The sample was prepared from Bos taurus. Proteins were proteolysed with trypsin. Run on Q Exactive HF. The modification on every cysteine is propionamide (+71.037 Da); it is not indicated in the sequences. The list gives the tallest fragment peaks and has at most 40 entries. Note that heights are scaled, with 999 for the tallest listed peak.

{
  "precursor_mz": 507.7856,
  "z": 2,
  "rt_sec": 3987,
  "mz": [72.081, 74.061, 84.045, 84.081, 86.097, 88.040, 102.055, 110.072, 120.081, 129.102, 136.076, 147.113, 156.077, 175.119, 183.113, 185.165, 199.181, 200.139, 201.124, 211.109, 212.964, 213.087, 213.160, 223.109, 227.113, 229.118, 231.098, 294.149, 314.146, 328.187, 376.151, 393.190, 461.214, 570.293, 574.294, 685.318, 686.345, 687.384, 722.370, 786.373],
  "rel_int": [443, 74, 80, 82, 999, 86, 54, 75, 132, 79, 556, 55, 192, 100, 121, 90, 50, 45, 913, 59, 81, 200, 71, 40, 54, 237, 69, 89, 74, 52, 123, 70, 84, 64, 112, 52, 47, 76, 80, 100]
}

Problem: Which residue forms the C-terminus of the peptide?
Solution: Histidine [H].

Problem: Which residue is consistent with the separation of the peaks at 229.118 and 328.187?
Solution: The residue mass of valine (V) is 99.068, which matches the gap of 99.069.

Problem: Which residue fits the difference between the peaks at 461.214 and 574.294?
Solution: Gap: 113.080 | Match: leucine or isoleucine (L/I) | Residue mass: 113.084

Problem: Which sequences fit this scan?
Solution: EVVILFSAH
Confidence: 99%

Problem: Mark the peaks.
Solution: 72.081 Imm-V, 84.045 Imm-E-H2O, 86.097 Imm-L/I, 102.055 a(1), 110.072 Imm-H, 120.081 Imm-F, 156.077 y(1), 185.165 int. VI-CO, 201.124 a(2), 211.109 b(2)-H2O, 213.160 int. VI, 227.113 y(2), 229.118 b(2), 314.146 y(3), 328.187 b(3), 461.214 y(4), 574.294 y(5), 687.384 y(6)

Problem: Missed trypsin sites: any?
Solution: None.

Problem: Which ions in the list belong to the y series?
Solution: y1, y2, y3, y4, y5 and y6.

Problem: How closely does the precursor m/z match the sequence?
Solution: Calc. m/z 507.7846, error +2.0 ppm.